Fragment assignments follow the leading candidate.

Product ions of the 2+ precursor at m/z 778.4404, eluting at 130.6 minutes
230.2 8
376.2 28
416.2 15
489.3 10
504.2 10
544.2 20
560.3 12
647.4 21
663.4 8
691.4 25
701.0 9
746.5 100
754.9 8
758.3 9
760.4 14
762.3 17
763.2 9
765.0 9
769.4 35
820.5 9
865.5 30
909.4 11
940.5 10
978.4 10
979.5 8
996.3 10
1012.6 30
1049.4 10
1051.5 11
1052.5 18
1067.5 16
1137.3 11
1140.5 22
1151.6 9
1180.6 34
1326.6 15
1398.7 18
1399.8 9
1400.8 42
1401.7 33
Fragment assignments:
ion	m/z
y1	376.2
y2	489.3
y3	560.3
y4	647.4
y6	865.5
y7	1012.6
y8	1140.5
b1	416.2
b2	544.2
b3	691.4
b5	909.4
b6	996.3
b7	1067.5
b8	1180.6
b6-H2O	978.4
b7-H2O	1049.4
a3	663.4
b4-H2O or y5-H2O	760.4
prec-H2O^2	769.4
Sequence: [+229.1629]-WQFSMSAIK[+229.1629] [99%]
Molecular formula: C67[13C]8H116N14[15N]2O17S | Monoisotopic mass: 1554.8634 Da | Error: +1.8 ppm | Intensity explained: 49% | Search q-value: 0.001 | From protein: Transcription elongation regulator 1 (TCERG1, O14776) | Residues: 600-608 | Protein's organism: Homo sapiens | Observed mass: 1554.866 Da

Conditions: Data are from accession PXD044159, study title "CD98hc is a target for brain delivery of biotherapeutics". Organism(s): Homo sapiens. The study engineers an Fc-based transport vehicle binding CD98hc (SLC3A2) to carry antibodies across the blood-brain barrier, and characterises its kinetics and biodistribution in knock-in mice and cynomolgus monkeys. These runs are TMT-multiplexed proteomics of isolated brain vessels (capillaries), likely used to profile membrane transporter targets such as CD98hc at the blood-brain barrier. The runs are two TMT sets, each split into 8 high-pH fractions. Peptides were generated by digestion with trypsin. Measured on Orbitrap Fusion (CID). Fragment masses are of low resolution, good to about 0.5 m/z.